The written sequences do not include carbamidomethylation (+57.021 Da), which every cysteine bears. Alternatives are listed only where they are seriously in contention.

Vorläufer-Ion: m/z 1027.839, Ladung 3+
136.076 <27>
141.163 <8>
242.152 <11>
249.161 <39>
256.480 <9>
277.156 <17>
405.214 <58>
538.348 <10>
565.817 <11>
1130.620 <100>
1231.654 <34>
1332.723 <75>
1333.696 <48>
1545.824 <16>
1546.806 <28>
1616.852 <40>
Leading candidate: YLQLCAEDNMQVANVTTPANYFHILR (confidence 90%)
Modified residues: only the fixed ones
Monoisotopic mass: 3080.4848 Da
Bond coverage: 8 of 25
Protein's organism: Brucella abortus
Observed mass: 3080.495 Da
Annotated peaks:
136.076 <27> immonium Y
141.163 <8> none
242.152 <11> int(LQ)
249.161 <39> a2
256.480 <9> none
277.156 <17> b2
405.214 <58> b3
538.348 <10> y4
565.817 <11> y9++
1130.620 <100> y9
1231.654 <34> y10
1332.723 <75> y11
1333.696 <48> none
1545.824 <16> y13
1546.806 <28> none
1616.852 <40> y14

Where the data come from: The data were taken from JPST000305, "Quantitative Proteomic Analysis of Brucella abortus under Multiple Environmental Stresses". The sample was prepared from Brucella abortus. Sample conditions: strain: 104-M; material: cells. The peptides result from digestion with trypsin. Instrument | Q Exactive.